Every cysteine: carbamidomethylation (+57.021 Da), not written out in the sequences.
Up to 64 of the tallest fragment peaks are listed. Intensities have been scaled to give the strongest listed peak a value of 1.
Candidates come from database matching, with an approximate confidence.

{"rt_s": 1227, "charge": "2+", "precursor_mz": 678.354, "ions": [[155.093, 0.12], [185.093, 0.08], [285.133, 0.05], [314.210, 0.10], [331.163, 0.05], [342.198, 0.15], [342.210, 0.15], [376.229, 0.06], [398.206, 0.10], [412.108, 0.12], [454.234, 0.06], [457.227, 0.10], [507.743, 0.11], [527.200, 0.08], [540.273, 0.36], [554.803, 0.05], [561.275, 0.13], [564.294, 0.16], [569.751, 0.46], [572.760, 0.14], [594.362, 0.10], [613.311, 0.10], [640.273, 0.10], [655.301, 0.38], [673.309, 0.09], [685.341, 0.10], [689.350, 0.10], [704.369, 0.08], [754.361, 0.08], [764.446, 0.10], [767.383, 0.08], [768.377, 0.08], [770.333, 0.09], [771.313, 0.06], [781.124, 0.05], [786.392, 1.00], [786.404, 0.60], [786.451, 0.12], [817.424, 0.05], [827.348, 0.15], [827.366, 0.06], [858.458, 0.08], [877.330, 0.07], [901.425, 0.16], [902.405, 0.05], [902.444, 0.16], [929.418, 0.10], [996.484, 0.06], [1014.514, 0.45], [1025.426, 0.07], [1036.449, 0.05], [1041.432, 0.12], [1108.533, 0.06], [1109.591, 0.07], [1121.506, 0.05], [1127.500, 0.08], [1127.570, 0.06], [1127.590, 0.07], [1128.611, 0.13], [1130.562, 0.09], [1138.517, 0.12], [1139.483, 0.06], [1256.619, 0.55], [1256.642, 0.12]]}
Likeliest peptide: VEIIDPQADKDL (confident, 99%)
Elemental formula: C59H98N14O22 | Order not shown by the fragments: Q7-K10, D11-L12
Peak identities:
y7	786.40
y9	1014.51
y10++	564.29
y8	901.43
b3	342.20
y11	1256.64
a3	314.21
y6	689.35
y7-H2O	768.38
b10	1109.59
y10	1127.59
int. IDPQ	454.23
y9-H2O	996.48

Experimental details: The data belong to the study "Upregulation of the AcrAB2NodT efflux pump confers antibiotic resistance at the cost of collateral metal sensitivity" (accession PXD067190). The sample was prepared from Caulobacter vibrioides. Sample details: material: whole cells (total protein fraction). Proteins were proteolysed with trypsin. Measurements were performed with timsTOF Pro as the instrument.